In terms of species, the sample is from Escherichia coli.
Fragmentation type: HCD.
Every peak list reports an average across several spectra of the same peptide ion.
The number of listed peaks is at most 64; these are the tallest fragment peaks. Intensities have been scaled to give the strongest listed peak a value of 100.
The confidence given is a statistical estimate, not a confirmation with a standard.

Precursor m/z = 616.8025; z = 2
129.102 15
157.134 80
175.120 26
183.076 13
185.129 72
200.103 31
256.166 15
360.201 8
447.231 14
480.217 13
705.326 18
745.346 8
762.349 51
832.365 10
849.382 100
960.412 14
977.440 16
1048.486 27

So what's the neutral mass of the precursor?
1231.590 Da; that is (m/z − 1.00728) times 2.

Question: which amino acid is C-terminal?
Arginine [R].

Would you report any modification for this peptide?
No reportable modification.

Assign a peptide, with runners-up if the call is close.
{"ALAQSGSGNSANR": "99%"}

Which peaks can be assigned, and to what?
- 849.382: y9
- 157.134: a2
- 185.129: b2
- 762.349: y8
- 200.103: internal AQ
- 1048.486: y11
- 175.120: y1
- 705.326: y7
- 977.440: y10
- 256.166: b3
- 960.412: y10-NH3
- 447.231: y4
- 480.217: y10-H2O(2+)
- 360.201: y3

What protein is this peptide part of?
Catecholate siderophore receptor Fiu (fiu, P75780), residues 546 to 558.

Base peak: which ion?
Peak m/z 849.382 -> y9: the last 9 residues (SGSGNSANR), charge 1+.

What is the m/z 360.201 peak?
You are looking at y3 at m/z 360.201, which corresponds to the last 3 residues (ANR), charge 1+.